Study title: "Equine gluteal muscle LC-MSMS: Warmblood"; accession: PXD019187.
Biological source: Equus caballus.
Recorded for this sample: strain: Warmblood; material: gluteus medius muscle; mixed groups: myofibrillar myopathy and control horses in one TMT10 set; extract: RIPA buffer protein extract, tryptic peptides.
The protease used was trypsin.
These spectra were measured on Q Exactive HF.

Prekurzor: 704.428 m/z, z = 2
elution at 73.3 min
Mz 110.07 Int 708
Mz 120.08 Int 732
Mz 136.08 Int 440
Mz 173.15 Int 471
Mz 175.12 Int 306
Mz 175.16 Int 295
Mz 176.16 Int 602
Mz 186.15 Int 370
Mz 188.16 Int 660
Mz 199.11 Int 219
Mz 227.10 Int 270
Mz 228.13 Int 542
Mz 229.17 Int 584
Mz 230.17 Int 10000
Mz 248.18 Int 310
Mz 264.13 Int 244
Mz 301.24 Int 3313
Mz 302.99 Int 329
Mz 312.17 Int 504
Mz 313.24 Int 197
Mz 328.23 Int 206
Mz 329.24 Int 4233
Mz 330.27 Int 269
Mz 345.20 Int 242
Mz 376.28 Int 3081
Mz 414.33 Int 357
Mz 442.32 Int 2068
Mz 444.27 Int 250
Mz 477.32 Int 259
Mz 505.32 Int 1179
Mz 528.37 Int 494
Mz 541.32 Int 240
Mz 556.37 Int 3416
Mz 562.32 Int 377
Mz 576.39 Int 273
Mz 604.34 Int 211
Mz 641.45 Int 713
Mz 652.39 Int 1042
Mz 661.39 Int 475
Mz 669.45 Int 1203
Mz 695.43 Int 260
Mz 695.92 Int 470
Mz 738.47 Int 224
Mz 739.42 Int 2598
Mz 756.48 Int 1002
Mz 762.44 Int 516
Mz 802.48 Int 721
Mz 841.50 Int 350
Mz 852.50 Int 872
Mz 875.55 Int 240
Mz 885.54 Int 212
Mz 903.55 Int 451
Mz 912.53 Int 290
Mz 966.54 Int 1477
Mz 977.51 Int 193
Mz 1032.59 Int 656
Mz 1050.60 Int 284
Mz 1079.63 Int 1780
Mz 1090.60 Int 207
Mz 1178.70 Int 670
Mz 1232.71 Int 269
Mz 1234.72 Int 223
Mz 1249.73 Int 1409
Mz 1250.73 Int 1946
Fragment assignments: y1 (376.28); y2 (505.32); y3 (652.39); y4 (739.42); y5 (852.50); y6 (966.54); y7 (1079.63); b1 (329.24); b2 (442.32); b3 (556.37); b4 (669.45); b5 (756.48); b6 (903.55); b7 (1032.59); b5-H2O (738.47); b6-H2O (885.54); a1 (301.24); a2 (414.33); a3 (528.37); a4 (641.45); a6 (875.55); precursor-H2O^2 (695.43); precursor-NH3^2 (695.92); internal LN (228.13); imm. F (120.08); tag ion (230.17)
Leading candidate: [TMT6plex]-VLNISFEK[TMT6plex]
Match probability: 99%
Monoisotopic mass: 1406.8539 Da
Share of listed intensity explained: 72%
Bonds covered: 7 of 7
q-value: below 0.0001
Taxon: Equus caballus
Measured neutral mass: 1406.841 Da
Probably co-isolated: [TMT6plex]-NAFVTPGPPSIPEVTK[TMT6plex], charge 3, m/z 704.73; its peaks: y2 (477.32); b3 (562.32); y3 (576.39); b4 (661.39); b5 (762.44); y5 (802.48)